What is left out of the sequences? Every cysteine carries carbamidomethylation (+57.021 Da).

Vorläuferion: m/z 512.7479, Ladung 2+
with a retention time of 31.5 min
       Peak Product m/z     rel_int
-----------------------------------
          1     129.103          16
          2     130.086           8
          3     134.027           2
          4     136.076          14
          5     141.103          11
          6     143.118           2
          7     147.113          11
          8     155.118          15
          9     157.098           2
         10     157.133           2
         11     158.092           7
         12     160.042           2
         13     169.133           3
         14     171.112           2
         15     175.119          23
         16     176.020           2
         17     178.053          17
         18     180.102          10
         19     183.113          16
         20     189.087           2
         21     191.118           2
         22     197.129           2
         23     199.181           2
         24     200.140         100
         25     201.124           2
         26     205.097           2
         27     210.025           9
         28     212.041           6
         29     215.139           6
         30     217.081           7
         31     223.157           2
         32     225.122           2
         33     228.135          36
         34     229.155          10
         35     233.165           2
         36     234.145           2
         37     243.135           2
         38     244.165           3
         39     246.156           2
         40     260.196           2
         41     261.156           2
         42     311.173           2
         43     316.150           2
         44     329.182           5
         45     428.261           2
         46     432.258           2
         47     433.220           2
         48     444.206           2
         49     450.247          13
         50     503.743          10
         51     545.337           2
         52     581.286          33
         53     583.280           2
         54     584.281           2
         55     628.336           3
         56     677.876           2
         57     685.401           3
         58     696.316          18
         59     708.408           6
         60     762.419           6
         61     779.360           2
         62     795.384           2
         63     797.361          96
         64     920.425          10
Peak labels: y1-NH3 158.092; y1 175.119; TD-CO internal 189.087; IT-H2O internal 197.129; a2 200.140; GF internal 205.097; IT internal 215.139; TD internal 217.081; b2 228.135; y2 246.156; b3-H2O 311.173; b3 329.182; y4-NH3 433.220; b4 444.206; y4 450.247; p-H2O 2+ 503.743; y5 581.286; y6 696.316; y7-H2O 779.360; y7 797.361
Rank 1: NITDMGFAR
Posterior probability: 0.99
Intensity explained: 62%
Bond coverage: 6 of 8
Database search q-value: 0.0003
Stretches of unproven order: N1-I2, G6-F7

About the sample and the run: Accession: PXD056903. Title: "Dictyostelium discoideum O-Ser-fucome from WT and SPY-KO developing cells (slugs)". Species of origin: Dictyostelium discoideum. O-fucosylated proteins of Dictyostelium discoideum slugs were captured by immunoprecipitation with anti-O-Ser-fucose antibodies. Wild-type AX3 was compared with a spy knockout lacking the O-fucosyltransferase, using three biological replicates with three technical replicates each. Conditions of this sample: strain: AX3; genotype: wild type; treatment: immunoprecipitation with anti-O-Ser-fucose antibody; extract: anti-FOS immunoprecipitate. Proteolytic enzyme: trypsin. MS instrument: Q Exactive Plus | fragmentation: HCD.